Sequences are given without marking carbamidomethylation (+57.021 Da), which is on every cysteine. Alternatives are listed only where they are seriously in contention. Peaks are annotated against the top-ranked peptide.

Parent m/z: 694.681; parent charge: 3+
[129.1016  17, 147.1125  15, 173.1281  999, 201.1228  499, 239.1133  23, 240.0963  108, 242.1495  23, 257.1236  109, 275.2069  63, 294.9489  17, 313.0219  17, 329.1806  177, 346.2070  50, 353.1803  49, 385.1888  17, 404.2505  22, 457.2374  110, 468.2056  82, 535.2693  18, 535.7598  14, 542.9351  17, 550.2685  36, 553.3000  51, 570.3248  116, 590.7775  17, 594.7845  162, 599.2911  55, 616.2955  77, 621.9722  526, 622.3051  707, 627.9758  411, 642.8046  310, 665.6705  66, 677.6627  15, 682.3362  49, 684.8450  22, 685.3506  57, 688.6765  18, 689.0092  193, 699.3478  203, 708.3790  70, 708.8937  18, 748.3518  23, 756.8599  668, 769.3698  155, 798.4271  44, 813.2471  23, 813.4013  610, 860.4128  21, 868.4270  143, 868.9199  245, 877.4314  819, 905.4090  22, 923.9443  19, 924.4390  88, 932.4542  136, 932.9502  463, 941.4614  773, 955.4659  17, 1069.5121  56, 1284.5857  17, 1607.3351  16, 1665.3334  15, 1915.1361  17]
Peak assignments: 147.11 (y1) | 275.21 (y2) | 404.25 (y3) | 682.34 (y5) | 769.37 (y6) | 385.19 (y6++) | 955.47 (y8) | 1069.51 (y9) | 599.29 (y10++) | 642.80 (y11++) | 699.35 (y12++) | 756.86 (y13++) | 813.40 (y14++) | 877.43 (y15++) | 941.46 (y16++) | 627.98 (y16+++) | 665.67 (y17+++) | 201.12 (b2) | 329.18 (b3) | 457.24 (b4) | 570.32 (b5) | 685.35 (b6) | 798.43 (b7) | 129.10 (y1-H2O) | 590.78 (y10-NH3++) | 748.35 (y13-NH3++) | 868.92 (y15-NH3++) | 932.45 (y16-H2O++) | 932.95 (y16-NH3++) | 553.30 (b5-NH3) | 173.13 (a2) | 688.68 (prec-H2O+++) | 689.01 (prec-NH3+++) | 242.15 (LQ internal) | 257.12 (QQ internal)
Top hit: SLQQLDISQNSVSYDEKK
Confidence in the match: 0.99
Modifications: none
Formula: C88H144N24O34
Theoretical neutral mass: 2081.0277 Da
Intensity explained: 76%
Protein: Toll-like receptor 1 (TLR1, Q15399)
Residues: 399-416
Observed mass: 2081.021 Da

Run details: Sample origin: Homo sapiens. Enzymatic digestion was performed using trypsin. How were the ions fragmented? By HCD.